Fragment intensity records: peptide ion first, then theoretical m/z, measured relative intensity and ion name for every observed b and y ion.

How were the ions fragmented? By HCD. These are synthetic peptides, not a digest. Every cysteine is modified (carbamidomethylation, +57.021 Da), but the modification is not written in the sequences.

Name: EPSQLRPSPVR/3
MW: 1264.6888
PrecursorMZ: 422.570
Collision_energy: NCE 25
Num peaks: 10
175.119 6 y1
278.166 8 y5^2
356.217 47 y6^2
371.240 9 y3
412.759 100 y7^2
458.272 4 y4
476.788 31 y8^2
520.304 96 y9^2
555.325 42 y5
568.830 4 y10^2

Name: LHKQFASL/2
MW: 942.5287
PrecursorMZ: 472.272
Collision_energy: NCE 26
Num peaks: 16
110.071 2 imm. H
132.102 24 y1
219.134 40 y2
251.150 38 b2
290.171 3 y3
327.690 1 b5^2
363.208 11 b6^2
379.245 3 b3
415.730 100 y7^2
437.239 2 y4
507.304 5 b4
565.298 2 y5
654.372 5 b5
693.393 39 y6
725.409 18 b6
830.452 8 y7

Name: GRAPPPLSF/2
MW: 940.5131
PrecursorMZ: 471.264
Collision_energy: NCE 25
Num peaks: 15
166.086 42 y1
191.614 2 b4^2
240.140 23 b5^2
253.118 76 y2
285.167 4 b3
288.666 54 b6^2
345.208 14 b7^2
382.220 7 b4
388.724 24 b8^2
463.255 3 y4
479.272 4 b5
560.308 3 y5
657.361 1 y6
689.409 100 b7
776.441 30 b8

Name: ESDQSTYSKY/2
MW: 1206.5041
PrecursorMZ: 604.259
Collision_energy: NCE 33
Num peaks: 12
182.081 46 y1
217.082 15 b2
310.176 100 y2
397.208 88 y3
460.167 3 b4
547.199 4 b5
560.271 63 y4
661.319 48 y5
748.351 79 y6
876.410 15 y7
991.437 23 y8
1078.469 13 y9

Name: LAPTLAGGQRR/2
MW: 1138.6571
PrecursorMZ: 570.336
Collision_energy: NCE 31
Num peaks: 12
175.119 19 y1
185.128 6 b2
379.225 2 y7^2
383.229 5 b4
478.275 100 y9^2
513.794 21 y10^2
573.322 5 y5
644.359 7 y6
757.443 3 y7
858.490 2 y8
955.543 7 y9
965.553 5 b10

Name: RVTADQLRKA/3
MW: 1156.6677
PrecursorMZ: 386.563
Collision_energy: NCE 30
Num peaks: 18
218.150 9 y2
244.171 6 y4^2
256.177 26 b2
308.200 15 y5^2
357.224 76 b3
365.714 6 y6^2
374.251 35 y3
428.262 68 b4
470.770 12 b8^2
487.335 56 y4
501.291 12 y9^2
534.817 24 b9^2
543.289 100 b5
615.394 24 y5
671.347 12 b6
730.421 12 y6
801.458 6 y7
902.505 3 y8

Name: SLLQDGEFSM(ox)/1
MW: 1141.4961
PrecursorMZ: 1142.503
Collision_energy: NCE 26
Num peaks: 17
166.053 10 y1
201.123 16 b2
253.085 62 y2
314.207 25 b3
400.154 67 y3
442.266 20 b4
529.196 13 y4
557.293 36 b5
586.218 54 y5
614.314 15 b6
701.245 76 y6
743.357 100 b7
829.303 82 y7
890.425 75 b8
942.387 77 y8
977.457 42 b9
1055.471 2 y9

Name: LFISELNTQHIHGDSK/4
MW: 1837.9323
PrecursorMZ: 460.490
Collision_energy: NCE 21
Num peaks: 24
147.113 2 y1
234.145 21 y2
261.160 60 b2
341.505 2 y9^3
374.244 6 b3
379.520 4 y10^3
397.201 3 y7^2
406.193 3 y4
417.214 5 y11^3
460.229 26 y12^3
461.230 27 y8^2
489.239 29 y13^3
511.754 21 y9^2
526.934 93 y14^3
568.776 44 y10^2
575.957 16 y15^3
590.318 8 b5
625.318 29 y11^2
656.336 2 y6
689.839 35 y12^2
703.403 2 b6
733.355 100 y13^2
789.897 2 y14^2
793.395 3 y7

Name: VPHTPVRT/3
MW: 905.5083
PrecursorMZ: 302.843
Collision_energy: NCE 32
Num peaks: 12
197.128 6 b2
236.648 8 y4^2
276.167 14 y2
287.171 3 y5^2
316.182 3 b6^2
334.187 5 b3
355.701 12 y6^2
375.235 36 y3
404.227 2 y7^2
472.288 100 y4
573.336 72 y5
710.394 18 y6

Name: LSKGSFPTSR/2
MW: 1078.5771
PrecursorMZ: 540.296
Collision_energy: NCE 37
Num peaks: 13
175.119 6 y1
201.123 9 b2
262.151 1 y2
363.199 2 y3
386.240 2 b4
440.238 21 y8^2
460.251 27 y4
483.754 10 y9^2
607.320 13 y5
694.352 18 y6
751.373 100 y7
879.468 12 y8
966.500 8 y9

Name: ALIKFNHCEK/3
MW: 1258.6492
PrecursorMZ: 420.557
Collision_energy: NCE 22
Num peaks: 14
147.113 2 y1
185.128 12 b2
287.126 2 y4^2
412.742 1 b7^2
417.682 4 y6^2
436.186 3 y3
481.729 20 y7^2
538.271 100 y8^2
557.279 2 b9^2
573.245 2 y4
594.813 16 y9^2
687.288 1 y5
687.419 1 b6
834.356 7 y6

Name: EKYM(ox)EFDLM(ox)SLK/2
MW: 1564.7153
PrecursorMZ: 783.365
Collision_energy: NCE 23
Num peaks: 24
147.113 30 y1
258.145 34 b2
260.197 13 y2
347.229 29 y3
421.208 45 b3
494.264 16 y4
568.244 17 b4
607.348 66 y5
610.254 4 b9^2
653.770 5 b10^2
654.796 39 y10^2
697.286 22 b5
718.844 45 y11^2
722.375 37 y6
844.355 13 b6
869.444 53 y7
959.382 45 b7
998.486 49 y8
1072.466 5 b8
1145.522 49 y9
1219.501 11 b9
1306.533 4 b10
1308.585 100 y10
1419.617 12 b11

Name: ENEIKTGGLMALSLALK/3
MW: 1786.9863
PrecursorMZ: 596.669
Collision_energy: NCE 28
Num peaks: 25
147.113 8 y1
244.093 6 b2
260.197 8 y2
322.721 5 y6^2
331.234 8 y3
358.239 3 y7^2
373.135 7 b3
423.760 16 y8^2
444.318 9 y4
471.748 1 b9^2
486.219 1 b4
531.350 57 y5
537.268 2 b10^2
572.787 2 b11^2
644.434 68 y6
651.894 18 y13^2
708.436 14 y14^2
715.471 100 y7
772.958 15 y15^2
829.405 5 b8
829.979 4 y16^2
846.512 38 y8
942.489 16 b9
1144.567 2 b11
1174.686 4 y12

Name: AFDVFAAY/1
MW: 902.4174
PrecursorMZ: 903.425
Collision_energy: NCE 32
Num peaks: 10
182.081 6 y1
219.113 38 b2
253.118 13 y2
324.155 2 y3
334.140 100 b3
433.208 37 b4
471.224 2 y4
580.277 9 b5
651.314 7 b6
722.351 1 b7